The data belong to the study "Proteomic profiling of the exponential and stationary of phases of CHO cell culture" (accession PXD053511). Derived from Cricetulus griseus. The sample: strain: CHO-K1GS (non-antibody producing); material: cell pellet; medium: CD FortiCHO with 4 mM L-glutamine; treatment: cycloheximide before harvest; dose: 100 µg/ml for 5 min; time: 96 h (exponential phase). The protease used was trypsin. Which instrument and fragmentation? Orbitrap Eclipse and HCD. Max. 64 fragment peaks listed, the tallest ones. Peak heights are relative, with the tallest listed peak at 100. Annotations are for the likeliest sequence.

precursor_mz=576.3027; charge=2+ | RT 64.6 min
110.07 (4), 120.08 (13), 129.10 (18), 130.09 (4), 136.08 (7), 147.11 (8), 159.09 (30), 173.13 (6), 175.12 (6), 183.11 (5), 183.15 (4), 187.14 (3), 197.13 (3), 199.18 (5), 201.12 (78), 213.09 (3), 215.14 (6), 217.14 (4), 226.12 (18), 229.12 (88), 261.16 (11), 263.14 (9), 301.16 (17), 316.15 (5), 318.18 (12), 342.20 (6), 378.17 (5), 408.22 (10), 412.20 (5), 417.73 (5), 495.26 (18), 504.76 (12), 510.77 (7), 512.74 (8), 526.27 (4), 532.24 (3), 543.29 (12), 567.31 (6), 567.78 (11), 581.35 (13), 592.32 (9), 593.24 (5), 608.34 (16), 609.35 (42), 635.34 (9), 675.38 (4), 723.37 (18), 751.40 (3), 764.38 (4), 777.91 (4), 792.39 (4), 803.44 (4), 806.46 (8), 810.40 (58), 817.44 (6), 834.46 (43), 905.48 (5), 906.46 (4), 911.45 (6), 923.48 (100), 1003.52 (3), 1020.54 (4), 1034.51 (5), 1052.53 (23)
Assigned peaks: 923.48 (y8+) | 229.12 (b2+) | 201.12 (a2+) | 810.40 (y7+) | 1052.53 (y9+) | 495.26 (y4+) | 723.37 (y6+) | 129.10 (y1-H2O+) | 608.34 (y5+) | 120.08 (imm. F) | 261.16 (y2+) | 408.22 (y3+) | 147.11 (y1+) | 342.20 (b3+) | 1034.51 (y9-H2O+) | 905.48 (y8-H2O+) | 316.15 (int LSD) | 130.09 (y1-NH3+) | 792.39 (y7-H2O+) | 906.46 (y8-NH3+)
Sequences that fit: {"VELSDLSFNK": "99%"}
Modified residues: none | Chemical formula: C51H82N12O18 | Precursor mass error: +3.3 ppm | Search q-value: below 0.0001 | Measured neutral mass: 1150.591 Da